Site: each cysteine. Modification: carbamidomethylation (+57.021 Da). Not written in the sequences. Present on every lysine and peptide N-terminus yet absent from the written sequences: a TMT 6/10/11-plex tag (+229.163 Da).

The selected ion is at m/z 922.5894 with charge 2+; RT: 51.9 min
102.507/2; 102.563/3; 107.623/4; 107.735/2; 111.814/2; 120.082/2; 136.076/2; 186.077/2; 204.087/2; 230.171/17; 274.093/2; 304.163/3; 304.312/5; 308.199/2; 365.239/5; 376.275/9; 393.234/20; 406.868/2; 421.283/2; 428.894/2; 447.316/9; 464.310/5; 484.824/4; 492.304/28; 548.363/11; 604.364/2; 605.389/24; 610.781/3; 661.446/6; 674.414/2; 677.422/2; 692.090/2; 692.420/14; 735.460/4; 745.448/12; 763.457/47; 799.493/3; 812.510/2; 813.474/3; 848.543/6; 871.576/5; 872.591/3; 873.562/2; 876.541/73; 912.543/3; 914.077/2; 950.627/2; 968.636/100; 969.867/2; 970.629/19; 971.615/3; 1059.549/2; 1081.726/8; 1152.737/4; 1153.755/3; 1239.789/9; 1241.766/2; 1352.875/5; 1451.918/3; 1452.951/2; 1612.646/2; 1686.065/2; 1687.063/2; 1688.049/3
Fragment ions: 376.28 y1+; 447.32 y2+; 548.36 y3+; 661.45 y4+; 871.58 y6+; 968.64 y7+; 484.82 y7++; 1081.73 y8+; 1239.79 y10+; 1352.88 y11+; 1451.92 y12+; 393.23 b1+; 492.30 b2+; 605.39 b3+; 692.42 b4+; 763.46 b5+; 876.54 b6+; 950.63 y7-H2O+; 674.41 b4-H2O+; 745.45 b5-H2O+; 365.24 a1+; 464.31 a2+; 735.46 a5+; 848.54 a6+; 914.08 p-NH3++; 308.20 int IPP; 421.28 int IPPI; 136.08 imm(Y); 230.17 cleaved tag
Proposed sequence: YVISAIPPILTAK
Estimated confidence: very high, 99%
PTMs: only the fixed ones; Formula: C83[13C]8H152N16[15N]2O21; Mass error: +2.9 ppm; Intensity explained: 81%; Cleavages seen: 11 of 12; From protein: Amine oxidase [flavin-containing] A (Maoa, P21396); Position in protein: 268-280; Organism: Rattus norvegicus; Neutral mass: 1843.164 Da; Order not fixed by the main ion series: P8-I9

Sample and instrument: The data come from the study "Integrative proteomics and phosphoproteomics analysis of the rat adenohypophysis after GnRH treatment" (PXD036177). The biological material was derived from Rattus norvegicus. Sample details: material: adenohypophysis; multiplexed conditions: negative control and GnRH (gonadorelin) treated. Digestion enzyme: trypsin. Instrument: Q Exactive HF, HCD.